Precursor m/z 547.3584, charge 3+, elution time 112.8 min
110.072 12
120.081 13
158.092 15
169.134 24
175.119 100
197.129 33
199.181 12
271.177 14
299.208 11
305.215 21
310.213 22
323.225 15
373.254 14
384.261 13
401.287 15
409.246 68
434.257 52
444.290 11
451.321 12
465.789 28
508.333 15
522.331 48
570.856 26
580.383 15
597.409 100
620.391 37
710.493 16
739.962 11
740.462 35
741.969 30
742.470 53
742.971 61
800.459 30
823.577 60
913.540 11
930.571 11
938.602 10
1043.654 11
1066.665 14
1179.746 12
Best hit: [TMTpro]-RIQDLIPVLLR
Conf.: 99%
Mods: a TMTpro tag on the N-terminus
Formula: C69[13C]7H135N19[15N]2O18
Monoisotopic mass: 1639.0470 Da
Matched intensity: 69%
Cleavages seen: 9 of 10
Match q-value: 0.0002
Neutral mass: 1639.053 Da
Assignments:
175.12: y1
401.29: y3
597.41: y5
299.21: y5^2
710.49: y6
823.58: y7
938.60: y8
1066.67: y9
1179.75: y10
409.25: b4^2
930.57: b5
465.79: b5^2
1043.65: b6
522.33: b6^2
570.86: b7^2
620.39: b8^2
158.09: y1-NH3
271.18: y2-NH3
384.26: y3-NH3
580.38: y5-NH3
800.46: b4-NH3
913.54: b5-NH3
169.13: internal PV-CO
197.13: internal PV
310.21: internal IPV
305.22: intact tag

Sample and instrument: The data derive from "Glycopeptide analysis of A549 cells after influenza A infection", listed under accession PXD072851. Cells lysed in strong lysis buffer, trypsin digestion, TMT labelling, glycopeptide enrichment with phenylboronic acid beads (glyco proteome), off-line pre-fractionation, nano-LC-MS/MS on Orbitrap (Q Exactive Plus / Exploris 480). Sample details: organism: Homo sapiens; influenza A virus; strain: A549; material: cells; fraction: F13. Proteins were subjected to digestion with trypsin. Ions fragmented via HCD.